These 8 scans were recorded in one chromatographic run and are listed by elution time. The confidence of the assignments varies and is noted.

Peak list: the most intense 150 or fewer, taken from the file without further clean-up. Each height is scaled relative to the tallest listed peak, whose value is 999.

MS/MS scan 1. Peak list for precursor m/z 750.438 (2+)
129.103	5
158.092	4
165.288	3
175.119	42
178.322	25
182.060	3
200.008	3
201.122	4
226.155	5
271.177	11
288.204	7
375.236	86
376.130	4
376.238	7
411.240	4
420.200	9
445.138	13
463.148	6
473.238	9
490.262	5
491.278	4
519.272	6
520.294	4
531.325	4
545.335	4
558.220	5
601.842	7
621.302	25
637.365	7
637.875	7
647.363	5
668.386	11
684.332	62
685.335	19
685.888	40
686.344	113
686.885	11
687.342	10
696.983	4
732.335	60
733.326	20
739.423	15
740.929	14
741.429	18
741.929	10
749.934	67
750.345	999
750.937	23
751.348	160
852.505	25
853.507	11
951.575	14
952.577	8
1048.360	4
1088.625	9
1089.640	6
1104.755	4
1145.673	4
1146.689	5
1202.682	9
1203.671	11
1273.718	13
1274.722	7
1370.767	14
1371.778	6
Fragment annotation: y1 +R = 175.119, y2 +I = 288.204, y5 +AAT = 531.325, y6 +H = 668.386, y7 +A = 739.423, y8 +L = 852.505, y9 +V = 951.575, y10 +H = 1088.625, y12 +GG = 1202.682, y12(2+) = 601.842, y13 +A = 1273.718, y13(2+) = 637.365, y14 +P = 1370.767, y14(2+) = 685.888, b2 +KP = 226.155, b5 +AGG = 411.240, b7 +HV = 647.363, b11(2+) = 520.294, y1-NH3 = 158.092, y2-NH3 = 271.177, prec-H2O(2+) = 740.929, prec-NH3(2+) = 741.429, prec(2+) = 749.934, internal PAGGH = 420.200, internal PAGGHV = 519.272, prec-NH3(2+) M+1 = 741.929, y8 M+1 = 853.507, y9 M+1 = 952.577, y13 M+1 = 1274.722, y14 M+1 = 1371.778
Peptide call: KPAGGHVLAHAATIR at M+1 (0.99)

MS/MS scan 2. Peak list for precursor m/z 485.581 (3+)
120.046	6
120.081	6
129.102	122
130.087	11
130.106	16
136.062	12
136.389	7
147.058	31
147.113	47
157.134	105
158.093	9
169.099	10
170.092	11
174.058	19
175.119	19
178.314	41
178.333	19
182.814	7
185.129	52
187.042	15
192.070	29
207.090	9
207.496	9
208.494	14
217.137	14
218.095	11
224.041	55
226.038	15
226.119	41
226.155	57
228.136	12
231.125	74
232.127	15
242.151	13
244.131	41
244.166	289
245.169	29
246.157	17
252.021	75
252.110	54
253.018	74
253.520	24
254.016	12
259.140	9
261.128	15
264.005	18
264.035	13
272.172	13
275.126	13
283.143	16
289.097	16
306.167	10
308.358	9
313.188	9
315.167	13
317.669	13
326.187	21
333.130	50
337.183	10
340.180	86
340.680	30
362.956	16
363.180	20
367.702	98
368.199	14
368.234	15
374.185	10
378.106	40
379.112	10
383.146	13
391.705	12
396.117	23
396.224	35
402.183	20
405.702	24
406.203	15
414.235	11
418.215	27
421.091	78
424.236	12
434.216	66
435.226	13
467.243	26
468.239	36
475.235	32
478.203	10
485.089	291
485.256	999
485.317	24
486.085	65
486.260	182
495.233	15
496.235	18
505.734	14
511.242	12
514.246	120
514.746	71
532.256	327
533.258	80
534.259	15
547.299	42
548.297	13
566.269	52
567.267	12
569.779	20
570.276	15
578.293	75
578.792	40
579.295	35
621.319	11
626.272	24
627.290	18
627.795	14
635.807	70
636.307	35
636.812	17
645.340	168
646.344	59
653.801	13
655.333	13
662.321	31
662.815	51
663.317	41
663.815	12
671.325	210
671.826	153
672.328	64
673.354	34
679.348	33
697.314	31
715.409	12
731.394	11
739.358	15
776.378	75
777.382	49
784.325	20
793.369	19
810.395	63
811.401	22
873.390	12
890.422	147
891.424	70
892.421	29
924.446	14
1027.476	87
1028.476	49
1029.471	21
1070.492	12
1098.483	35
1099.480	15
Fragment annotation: y1 +K = 147.113, y2 +P = 244.166, y3 +C(pam) = 418.215, y4 +G = 475.235, y5 +G = 532.256, y6 +L = 645.340, y7 +M = 776.378, y8 +N = 890.422, y9 +H = 1027.476, y9(2+) = 514.246, y10(2+) +K = 578.293, y11(2+) +D = 635.807, y12(2+) +A = 671.325, b2 +IA = 185.129, b6 = 679.348, b6(2+) = 340.180, b7 +M = 810.395, b7(2+) = 405.702, y1-H2O = 129.102, y1-NH3 = 130.087, y2-H2O = 226.155, y8-NH3 = 873.390, y9-NH3(2+) = 505.734, y10-NH3(2+) = 569.779, y11-NH3(2+) = 627.290, y12-NH3(2+) = 662.815, b5-H2O = 547.299, b6-NH3 = 662.321, b7-NH3 = 793.369, a2 = 157.134, internal LGG = 228.136, internal DK = 244.131, internal HN = 252.110, internal GGC(pam) = 289.097, internal ADK = 315.167, internal LGGC(pam) = 402.183, internal DKHN = 495.233, internal HNML = 496.235, internal KHNM = 511.242, y1-H2O M+1 = 130.106, y2 M+1 = 245.169, b6(2+) M+1 = 340.680, b7(2+) M+1 = 406.203, y9(2+) M+1 = 514.746, y5 M+1 = 533.258, y5 M+2 = 534.259, b5-H2O M+1 = 548.297, y10-NH3(2+) M+1 = 570.276, y10(2+) M+1 = 578.792, y10(2+) M+2 = 579.295, y11-NH3(2+) M+1 = 627.795, y11(2+) M+1 = 636.307, y11(2+) M+2 = 636.812, y6 M+1 = 646.344, y12-NH3(2+) M+1 = 663.317, y12-NH3(2+) M+2 = 663.815, y12(2+) M+1 = 671.826, y12(2+) M+2 = 672.328, y7 M+1 = 777.382, b7 M+1 = 811.401, y8 M+1 = 891.424, y8 M+2 = 892.421, y9 M+1 = 1028.476, y9 M+2 = 1029.471
Peptide call: IADKHNMLGGC(pam)PK (0.99)

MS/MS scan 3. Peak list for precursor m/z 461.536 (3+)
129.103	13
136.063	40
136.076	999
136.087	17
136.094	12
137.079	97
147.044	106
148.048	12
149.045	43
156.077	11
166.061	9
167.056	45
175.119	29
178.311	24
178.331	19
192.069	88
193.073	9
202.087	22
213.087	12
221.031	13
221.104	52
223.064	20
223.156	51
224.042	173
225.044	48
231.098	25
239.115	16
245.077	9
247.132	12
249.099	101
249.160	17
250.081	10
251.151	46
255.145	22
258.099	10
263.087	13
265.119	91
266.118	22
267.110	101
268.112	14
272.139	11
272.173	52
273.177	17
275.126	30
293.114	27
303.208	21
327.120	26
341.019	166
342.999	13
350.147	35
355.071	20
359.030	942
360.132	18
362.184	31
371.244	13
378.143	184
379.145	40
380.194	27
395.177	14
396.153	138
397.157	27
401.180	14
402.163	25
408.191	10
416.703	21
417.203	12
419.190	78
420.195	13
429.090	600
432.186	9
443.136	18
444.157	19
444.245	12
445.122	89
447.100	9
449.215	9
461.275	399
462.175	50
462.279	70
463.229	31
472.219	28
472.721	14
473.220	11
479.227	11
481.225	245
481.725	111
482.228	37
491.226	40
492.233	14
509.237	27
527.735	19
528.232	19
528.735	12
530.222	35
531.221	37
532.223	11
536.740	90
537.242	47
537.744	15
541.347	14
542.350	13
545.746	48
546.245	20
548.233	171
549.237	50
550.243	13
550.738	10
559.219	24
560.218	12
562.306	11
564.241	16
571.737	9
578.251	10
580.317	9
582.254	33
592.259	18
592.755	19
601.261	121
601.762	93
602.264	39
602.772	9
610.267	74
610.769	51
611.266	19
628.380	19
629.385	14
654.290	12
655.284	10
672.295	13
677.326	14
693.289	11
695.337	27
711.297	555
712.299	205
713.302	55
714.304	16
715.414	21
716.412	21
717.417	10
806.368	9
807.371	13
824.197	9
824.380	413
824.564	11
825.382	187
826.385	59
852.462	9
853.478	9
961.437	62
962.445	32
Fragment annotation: y2 +DE = 263.087, y3 +R = 419.190, y4 +E = 548.233, y5 +Y = 711.297, y6 +L = 824.380, y7 +H = 961.437, y7(2+) = 481.225, y8(2+) +E = 545.746, y9(2+) +E = 610.267, b2 +YE = 293.114, b4 +EH = 559.219, b5 +L = 672.295, y2-H2O = 245.077, y3-H2O = 401.180, y3-NH3 = 402.163, y4-H2O = 530.222, y5-H2O = 693.289, y6-H2O = 806.368, y7-H2O(2+) = 472.219, y8-H2O(2+) = 536.740, y9-H2O(2+) = 601.261, b5-H2O = 654.290, a2 = 265.119, a4 = 531.221, internal HL-CO = 223.156, internal EH-CO = 239.115, internal EH-H2O = 249.099, internal HL = 251.151, internal EH = 267.110, internal EHL-H2O = 362.184, internal EEH-H2O = 378.143, internal EHL = 380.194, internal EEH = 396.153, internal YER = 449.215, internal EEHL = 509.237, internal YERD = 564.241, imm. Y = 136.076, imm. Y M+1 = 137.079, internal EH M+1 = 268.112, internal EEH-H2O M+1 = 379.145, internal EEH M+1 = 397.157, y3 M+1 = 420.195, y7-H2O(2+) M+1 = 472.721, y7-H2O(2+) M+2 = 473.220, y7(2+) M+1 = 481.725, y7(2+) M+2 = 482.228, a4 M+1 = 532.223, y8-H2O(2+) M+1 = 537.242, y8-H2O(2+) M+2 = 537.744, y8(2+) M+1 = 546.245, y4 M+1 = 549.237, y4 M+2 = 550.243, b4 M+1 = 560.218, y9-H2O(2+) M+1 = 601.762, y9-H2O(2+) M+2 = 602.264, y9(2+) M+1 = 610.769, y9(2+) M+2 = 611.266, y5 M+1 = 712.299, y5 M+2 = 713.302, y5 M+3 = 714.304, y6 M+1 = 825.382, y6 M+2 = 826.385, y7 M+1 = 962.445
Peptide call: YEEHLYERDE (0.99)

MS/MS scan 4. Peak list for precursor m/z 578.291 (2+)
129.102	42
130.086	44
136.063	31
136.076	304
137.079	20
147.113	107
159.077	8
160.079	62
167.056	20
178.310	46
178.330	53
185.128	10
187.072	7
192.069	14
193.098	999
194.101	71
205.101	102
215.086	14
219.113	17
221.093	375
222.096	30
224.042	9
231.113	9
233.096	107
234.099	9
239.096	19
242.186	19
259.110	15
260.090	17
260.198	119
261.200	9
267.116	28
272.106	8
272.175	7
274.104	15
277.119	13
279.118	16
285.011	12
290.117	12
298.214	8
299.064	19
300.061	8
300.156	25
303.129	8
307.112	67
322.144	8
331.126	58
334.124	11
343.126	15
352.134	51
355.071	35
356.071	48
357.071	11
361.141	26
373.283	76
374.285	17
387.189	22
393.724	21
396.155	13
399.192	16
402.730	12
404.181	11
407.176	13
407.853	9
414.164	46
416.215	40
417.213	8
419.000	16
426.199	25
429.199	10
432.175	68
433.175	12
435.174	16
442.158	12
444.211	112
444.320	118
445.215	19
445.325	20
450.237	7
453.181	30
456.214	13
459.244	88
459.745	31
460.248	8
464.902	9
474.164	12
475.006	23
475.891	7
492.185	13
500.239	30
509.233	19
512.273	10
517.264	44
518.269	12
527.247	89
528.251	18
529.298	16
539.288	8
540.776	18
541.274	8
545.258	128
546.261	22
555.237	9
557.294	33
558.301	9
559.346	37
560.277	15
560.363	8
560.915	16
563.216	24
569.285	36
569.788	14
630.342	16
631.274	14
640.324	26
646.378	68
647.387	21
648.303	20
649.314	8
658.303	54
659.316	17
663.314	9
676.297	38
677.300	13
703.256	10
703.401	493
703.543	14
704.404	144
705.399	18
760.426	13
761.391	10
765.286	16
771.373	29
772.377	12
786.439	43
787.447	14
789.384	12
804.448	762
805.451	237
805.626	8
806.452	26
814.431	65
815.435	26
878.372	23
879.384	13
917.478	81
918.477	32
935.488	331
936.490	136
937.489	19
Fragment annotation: y1 +K = 147.113, y2 +I = 260.198, y3 +L = 373.283, y4 +A = 444.320, y5 +D = 559.346, y6 +S = 646.378, y7 +G = 703.401, y8 +T = 804.448, y8(2+) = 402.730, y9 +M = 935.488, b2 +GY = 221.093, b3 +M = 352.134, b4 +T = 453.181, y1-H2O = 129.102, y1-NH3 = 130.086, y2-H2O = 242.186, y8-H2O = 786.439, y8-H2O(2+) = 393.724, y9-H2O = 917.478, y9-H2O(2+) = 459.244, y10-H2O(2+) = 540.776, b3-H2O = 334.124, b4-H2O = 435.174, b8-H2O = 765.286, b9-H2O = 878.372, a2 = 193.098, prec-H2O(2+) = 569.285, internal TG = 159.077, internal AL = 185.128, internal DA = 187.072, internal MT-CO = 205.101, internal MT-H2O = 215.086, internal MT = 233.096, internal GSD = 260.090, internal MTG-H2O = 272.106, internal SDA = 274.104, internal MTG = 290.117, internal ALI = 298.214, internal DAL = 300.156, internal GSDA = 331.126, internal SDAL = 387.189, imm. Y = 136.076, imm. Y M+1 = 137.079, a2 M+1 = 194.101, b2 M+1 = 222.096, internal MT M+1 = 234.099, y2 M+1 = 261.200, y3 M+1 = 374.285, y4 M+1 = 445.325, y9-H2O(2+) M+1 = 459.745, y9-H2O(2+) M+2 = 460.248, y10-H2O(2+) M+1 = 541.274, prec-H2O(2+) M+1 = 569.788, y6 M+1 = 647.387, y7 M+1 = 704.404, y8-H2O M+1 = 787.447, y8 M+1 = 805.451, y8 M+2 = 806.452, y9-H2O M+1 = 918.477, y9 M+1 = 936.490, y9 M+2 = 937.489
Peptide call: GYMTGSDALIK (0.99)

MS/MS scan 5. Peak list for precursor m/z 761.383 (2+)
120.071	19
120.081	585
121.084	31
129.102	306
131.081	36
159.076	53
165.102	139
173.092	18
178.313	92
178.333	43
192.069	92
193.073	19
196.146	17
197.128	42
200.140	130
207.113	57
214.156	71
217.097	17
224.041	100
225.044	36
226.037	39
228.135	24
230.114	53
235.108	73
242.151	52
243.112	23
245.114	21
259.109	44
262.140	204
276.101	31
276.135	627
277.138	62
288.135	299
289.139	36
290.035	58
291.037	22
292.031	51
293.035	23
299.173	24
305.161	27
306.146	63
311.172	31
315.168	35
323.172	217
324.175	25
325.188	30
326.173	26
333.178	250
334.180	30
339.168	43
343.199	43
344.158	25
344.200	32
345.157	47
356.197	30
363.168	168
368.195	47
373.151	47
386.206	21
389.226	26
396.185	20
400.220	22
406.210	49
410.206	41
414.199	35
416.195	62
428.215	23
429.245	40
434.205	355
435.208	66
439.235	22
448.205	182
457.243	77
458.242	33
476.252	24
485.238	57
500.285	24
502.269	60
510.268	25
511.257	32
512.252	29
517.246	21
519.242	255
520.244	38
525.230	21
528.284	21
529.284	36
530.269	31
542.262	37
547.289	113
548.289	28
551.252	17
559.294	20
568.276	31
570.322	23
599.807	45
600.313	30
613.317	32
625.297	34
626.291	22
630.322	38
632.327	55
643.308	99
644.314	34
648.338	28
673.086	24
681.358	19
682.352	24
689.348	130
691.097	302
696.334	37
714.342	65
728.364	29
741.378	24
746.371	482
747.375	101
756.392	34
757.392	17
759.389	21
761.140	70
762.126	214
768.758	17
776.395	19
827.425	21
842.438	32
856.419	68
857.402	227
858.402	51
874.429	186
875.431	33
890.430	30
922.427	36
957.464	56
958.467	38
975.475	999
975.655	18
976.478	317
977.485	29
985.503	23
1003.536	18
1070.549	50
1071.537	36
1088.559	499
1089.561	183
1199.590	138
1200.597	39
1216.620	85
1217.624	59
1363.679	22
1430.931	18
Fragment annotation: y2 +KD = 262.140, y3 +A = 333.178, y4 +D = 448.205, y5 +A = 519.242, y6 +I = 632.327, y7 +G = 689.348, y8 +G = 746.371, y9 +Q = 874.429, y10 +T = 975.475, y11 +I = 1088.559, y12 +Q = 1216.620, y13 +F = 1363.679, y13(2+) = 682.352, b2 +AS = 159.076, b3 +F = 306.146, b4 +Q = 434.205, b5 +I = 547.289, b6 +T = 648.338, b7 +Q = 776.395, y2-NH3 = 245.114, y3-H2O = 315.168, y8-H2O = 728.364, y9-H2O = 856.419, y9-NH3 = 857.402, y10-H2O = 957.464, y11-H2O = 1070.549, y11-NH3 = 1071.537, y12-NH3 = 1199.590, y12-H2O(2+) = 599.807, b3-H2O = 288.135, b4-H2O = 416.195, b5-H2O = 529.284, b6-H2O = 630.322, a2 = 131.081, a4 = 406.210, internal AK = 200.140, internal SF-CO = 207.113, internal QI-CO = 214.156, internal SF-H2O = 217.097, internal GGI = 228.135, internal TQ = 230.114, internal SF = 235.108, internal QI = 242.151, internal QGG = 243.112, internal FQ = 276.135, internal GGIA = 299.173, internal QIT-H2O = 325.188, internal QIT = 343.199, internal TQGG = 344.158, internal SFQ-H2O = 345.157, internal SFQ = 363.168, internal ADAK = 386.206, internal ITQG = 400.220, internal SFQI = 476.252, imm. F = 120.081, imm. F M+1 = 121.084, internal FQ M+1 = 277.138, b3-H2O M+1 = 289.139, y3 M+1 = 334.180, b4 M+1 = 435.208, y5 M+1 = 520.244, b5 M+1 = 548.289, y12-H2O(2+) M+1 = 600.313, y8 M+1 = 747.375, y9-NH3 M+1 = 858.402, y9 M+1 = 875.431, y10-H2O M+1 = 958.467, y10 M+1 = 976.478, y10 M+2 = 977.485, y11 M+1 = 1089.561, y12-NH3 M+1 = 1200.597, y12 M+1 = 1217.624
Peptide call: ASFQITQGGIADAKD (0.99)

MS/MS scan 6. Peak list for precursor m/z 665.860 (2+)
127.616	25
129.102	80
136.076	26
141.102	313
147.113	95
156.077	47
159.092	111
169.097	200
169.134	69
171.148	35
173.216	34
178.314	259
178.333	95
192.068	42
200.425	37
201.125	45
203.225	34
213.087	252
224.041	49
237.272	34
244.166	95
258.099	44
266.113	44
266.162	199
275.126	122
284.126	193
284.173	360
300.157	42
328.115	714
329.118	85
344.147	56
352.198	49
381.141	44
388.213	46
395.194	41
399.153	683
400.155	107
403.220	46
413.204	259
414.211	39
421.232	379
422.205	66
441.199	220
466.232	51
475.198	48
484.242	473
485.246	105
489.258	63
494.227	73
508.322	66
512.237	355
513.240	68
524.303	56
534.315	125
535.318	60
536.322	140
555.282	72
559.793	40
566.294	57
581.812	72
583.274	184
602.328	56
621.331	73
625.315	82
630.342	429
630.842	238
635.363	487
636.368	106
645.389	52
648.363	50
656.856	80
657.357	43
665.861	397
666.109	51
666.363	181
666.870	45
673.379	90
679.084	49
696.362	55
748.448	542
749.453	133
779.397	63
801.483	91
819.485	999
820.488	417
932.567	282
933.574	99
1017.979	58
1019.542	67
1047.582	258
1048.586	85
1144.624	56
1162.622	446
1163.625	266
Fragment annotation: y1 +K = 147.113, y2 +H = 284.173, y3 +H = 421.232, y4 +L = 534.315, y5 +T = 635.363, y6 +I = 748.448, y7 +A = 819.485, y8 +I = 932.567, y9 +D = 1047.582, y9(2+) = 524.303, y10 +D = 1162.622, y10(2+) = 581.812, y11(2+) +P = 630.342, b2 +AP = 169.097, b3 +D = 284.126, b4 +D = 399.153, b5 +I = 512.237, b6 +A = 583.274, b7 +I = 696.362, y1-H2O = 129.102, y2-H2O = 266.162, y3-H2O = 403.220, y7-H2O = 801.483, y10-H2O = 1144.624, y11-H2O(2+) = 621.331, b3-H2O = 266.113, b4-H2O = 381.141, b5-H2O = 494.227, b8-H2O = 779.397, a2 = 141.102, a5 = 484.242, a6 = 555.282, prec-H2O(2+) = 656.856, prec(2+) = 665.861, internal PD = 213.087, internal HH = 275.126, internal DIA = 300.157, internal PDD = 328.115, internal DDI = 344.147, internal TLH = 352.198, internal PDDI = 441.199, internal TLHH = 489.258, internal PDD M+1 = 329.118, b4 M+1 = 400.155, a5 M+1 = 485.246, b5 M+1 = 513.240, y4 M+1 = 535.318, y11(2+) M+1 = 630.842, y5 M+1 = 636.368, prec-H2O(2+) M+1 = 657.357, prec(2+) M+1 = 666.363, prec(2+) M+2 = 666.870, y6 M+1 = 749.453, y7 M+1 = 820.488, y8 M+1 = 933.574, y9 M+1 = 1048.586, y10 M+1 = 1163.625
Peptide call: APDDIAITLHHK (0.99)

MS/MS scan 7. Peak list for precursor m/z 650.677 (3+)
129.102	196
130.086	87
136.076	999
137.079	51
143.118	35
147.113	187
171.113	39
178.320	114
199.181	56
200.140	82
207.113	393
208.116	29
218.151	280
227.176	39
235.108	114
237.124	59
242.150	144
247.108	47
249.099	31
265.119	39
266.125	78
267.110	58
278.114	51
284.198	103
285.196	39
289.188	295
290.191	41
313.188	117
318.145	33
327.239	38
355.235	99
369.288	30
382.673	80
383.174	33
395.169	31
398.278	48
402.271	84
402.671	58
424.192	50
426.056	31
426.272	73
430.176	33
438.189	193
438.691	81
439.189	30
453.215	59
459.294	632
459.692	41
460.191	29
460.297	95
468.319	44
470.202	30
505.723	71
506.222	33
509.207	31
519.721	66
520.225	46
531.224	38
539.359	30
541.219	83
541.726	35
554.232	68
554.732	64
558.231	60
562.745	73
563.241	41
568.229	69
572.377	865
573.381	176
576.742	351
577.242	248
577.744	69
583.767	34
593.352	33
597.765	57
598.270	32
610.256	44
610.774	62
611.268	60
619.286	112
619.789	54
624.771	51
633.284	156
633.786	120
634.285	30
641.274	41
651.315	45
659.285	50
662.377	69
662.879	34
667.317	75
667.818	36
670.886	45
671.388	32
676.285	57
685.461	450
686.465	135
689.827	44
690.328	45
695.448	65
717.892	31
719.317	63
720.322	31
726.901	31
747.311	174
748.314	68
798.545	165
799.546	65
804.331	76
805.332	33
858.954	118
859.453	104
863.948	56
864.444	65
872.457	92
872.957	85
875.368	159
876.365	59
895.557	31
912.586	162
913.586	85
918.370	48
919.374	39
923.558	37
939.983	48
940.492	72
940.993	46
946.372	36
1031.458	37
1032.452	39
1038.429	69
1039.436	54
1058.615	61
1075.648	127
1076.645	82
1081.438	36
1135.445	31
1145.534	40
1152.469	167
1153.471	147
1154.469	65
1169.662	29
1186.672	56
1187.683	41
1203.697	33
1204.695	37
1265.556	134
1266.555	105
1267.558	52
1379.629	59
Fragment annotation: y1 +K = 147.113, y2 +A = 218.151, y3 +A = 289.188, y4 +L = 402.271, y5 +G = 459.294, y6 +L = 572.377, y7 +L = 685.461, y8 +L = 798.545, y9 +N = 912.586, y10 +Y = 1075.648, y12(2+) +HQ = 670.886, y16(2+) = 939.983, b2 +AY = 235.108, b3 +T(-h2o) = 318.145, b5 +YE = 610.256, b6 +H = 747.311, b7 +Q = 875.368, b7(2+) = 438.189, b8 +Y = 1038.429, b8(2+) = 519.721, b9 +N = 1152.469, b9(2+) = 576.742, b10 +L = 1265.556, b10(2+) = 633.284, b11(2+) +L = 689.827, y1-H2O = 129.102, y1-NH3 = 130.086, y2-H2O = 200.140, y9-NH3 = 895.557, y10-NH3 = 1058.615, y11-NH3 = 1186.672, y12-NH3(2+) = 662.377, y13-NH3(2+) = 726.901, b9-NH3 = 1135.445, b9-NH3(2+) = 568.229, b10-NH3(2+) = 624.771, a2 = 207.113, a6 = 719.317, internal LG-CO = 143.118, internal LG = 171.113, internal LL-CO = 199.181, internal LL = 227.176, internal GLA = 242.150, internal YT(-h2o) = 247.108, internal EH-H2O = 249.099, internal HQ = 266.125, internal EH = 267.110, internal YN = 278.114, internal LLG = 284.198, internal GLAA = 313.188, internal LGLA = 355.235, internal EHQ = 395.169, internal YEH = 430.176, internal YEHQ = 558.231, imm. Y = 136.076, imm. Y M+1 = 137.079, a2 M+1 = 208.116, y3 M+1 = 290.191, b7(2+) M+1 = 438.691, b7(2+) M+2 = 439.189, y5 M+1 = 460.297, b8(2+) M+1 = 520.225, y6 M+1 = 573.381, b9(2+) M+1 = 577.242, b9(2+) M+2 = 577.744, b10(2+) M+1 = 633.786, b10(2+) M+2 = 634.285, y12-NH3(2+) M+1 = 662.879, y12(2+) M+1 = 671.388, y7 M+1 = 686.465, b11(2+) M+1 = 690.328, a6 M+1 = 720.322, b6 M+1 = 748.314, y8 M+1 = 799.546, b7 M+1 = 876.365, y9 M+1 = 913.586, y16(2+) M+1 = 940.492, y16(2+) M+2 = 940.993, b8 M+1 = 1039.436, y10 M+1 = 1076.645, b9 M+1 = 1153.471, b9 M+2 = 1154.469, y11-NH3 M+1 = 1187.683, b10 M+1 = 1266.555, b10 M+2 = 1267.558
Peptide call: AYT(-h2o)YEHQYNLLLGLAAK (0.70); or AYTYE(-h2o)HQYNLLLGLAAK (0.20)

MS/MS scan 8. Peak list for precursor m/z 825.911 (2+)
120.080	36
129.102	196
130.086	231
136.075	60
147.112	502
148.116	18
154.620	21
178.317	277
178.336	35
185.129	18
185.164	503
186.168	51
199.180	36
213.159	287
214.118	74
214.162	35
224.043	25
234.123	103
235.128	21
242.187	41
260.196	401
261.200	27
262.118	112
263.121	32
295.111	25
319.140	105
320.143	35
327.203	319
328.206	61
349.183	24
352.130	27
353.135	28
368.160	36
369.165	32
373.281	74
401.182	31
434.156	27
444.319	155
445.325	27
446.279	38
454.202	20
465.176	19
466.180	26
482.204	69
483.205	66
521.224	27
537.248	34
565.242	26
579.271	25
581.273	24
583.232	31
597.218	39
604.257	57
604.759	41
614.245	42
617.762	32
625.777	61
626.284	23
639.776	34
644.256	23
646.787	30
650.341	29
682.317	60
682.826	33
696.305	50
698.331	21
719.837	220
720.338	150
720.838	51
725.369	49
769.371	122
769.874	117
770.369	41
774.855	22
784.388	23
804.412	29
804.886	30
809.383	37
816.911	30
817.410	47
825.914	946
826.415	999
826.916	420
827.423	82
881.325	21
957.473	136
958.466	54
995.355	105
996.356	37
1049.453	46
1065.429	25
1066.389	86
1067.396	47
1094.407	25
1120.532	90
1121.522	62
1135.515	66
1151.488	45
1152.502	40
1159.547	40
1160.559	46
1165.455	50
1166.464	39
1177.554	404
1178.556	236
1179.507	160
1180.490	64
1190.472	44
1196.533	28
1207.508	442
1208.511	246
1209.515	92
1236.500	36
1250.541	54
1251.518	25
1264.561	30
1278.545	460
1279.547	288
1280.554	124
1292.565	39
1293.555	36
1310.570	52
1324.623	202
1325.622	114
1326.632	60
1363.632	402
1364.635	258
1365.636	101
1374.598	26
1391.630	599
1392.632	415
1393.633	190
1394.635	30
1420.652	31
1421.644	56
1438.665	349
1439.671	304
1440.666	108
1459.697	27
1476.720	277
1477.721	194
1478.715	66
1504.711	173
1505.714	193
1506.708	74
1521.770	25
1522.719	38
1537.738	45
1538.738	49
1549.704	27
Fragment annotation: y1 +K = 147.112, y2 +I = 260.196, y3 +L = 373.281, y4 +A = 444.319, y9 = 957.473, y10 +Y = 1120.532, y11 +G = 1177.554, y12 +F = 1324.623, y13 +N = 1438.665, y13(2+) = 719.837, y14 +V = 1537.738, y14(2+) = 769.371, b2 +IV = 213.159, b3 +N = 327.203, b11 = 1207.508, b12 +A = 1278.545, b13 +L = 1391.630, b14 +I = 1504.711, y1-H2O = 129.102, y1-NH3 = 130.086, y2-H2O = 242.187, y11-H2O = 1159.547, y13-H2O = 1420.652, y13-NH3 = 1421.644, b11-NH3 = 1190.472, b13-NH3 = 1374.598, a2 = 185.164, a11 = 1179.507, a12 = 1250.541, a13 = 1363.632, a14 = 1476.720, prec-H2O(2+) = 816.911, prec(2+) = 825.914, internal AL = 185.129, internal VN = 214.118, internal NF-CO = 234.123, internal NF = 262.118, internal YM = 295.111, internal NFG = 319.140, internal GYM = 352.130, internal FGY = 368.160, internal NFGY = 482.204, imm. F = 120.080, imm. Y = 136.075, y1 M+1 = 148.116, a2 M+1 = 186.168, b2 M+1 = 214.162, internal NF-CO M+1 = 235.128, y2 M+1 = 261.200, internal NF M+1 = 263.121, internal NFG M+1 = 320.143, b3 M+1 = 328.206, y4 M+1 = 445.325, y13(2+) M+1 = 720.338, y13(2+) M+2 = 720.838, y14(2+) M+1 = 769.874, y14(2+) M+2 = 770.369, prec-H2O(2+) M+1 = 817.410, prec(2+) M+1 = 826.415, prec(2+) M+2 = 826.916, prec(2+) M+3 = 827.423, y11-H2O M+1 = 1160.559, y11 M+1 = 1178.556, b11 M+1 = 1208.511, b11 M+2 = 1209.515, b12 M+1 = 1279.547, b12 M+2 = 1280.554, y12 M+1 = 1325.622, y12 M+2 = 1326.632, a13 M+1 = 1364.635, a13 M+2 = 1365.636, b13 M+1 = 1392.632, b13 M+2 = 1393.633, b13 M+3 = 1394.635, y13 M+1 = 1439.671, y13 M+2 = 1440.666, a14 M+1 = 1477.721, a14 M+2 = 1478.715, b14 M+1 = 1505.714, b14 M+2 = 1506.708, y14 M+1 = 1538.738
Peptide call: IVNFGYMTGSDALIK with a sodium ion in place of a proton (+21.982 Da); the site is not settled (0.90)

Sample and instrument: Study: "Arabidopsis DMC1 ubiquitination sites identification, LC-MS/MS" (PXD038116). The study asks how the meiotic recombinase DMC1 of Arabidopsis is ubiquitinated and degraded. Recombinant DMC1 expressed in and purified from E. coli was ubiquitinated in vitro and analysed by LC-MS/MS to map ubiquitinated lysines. Experimental condition: organism: Arabidopsis thaliana; material: recombinant DMC1 protein purified from Escherichia coli; treatment: in vitro ubiquitination assay. The peptides result from digestion with trypsin. MS used: Orbitrap Fusion Lumos.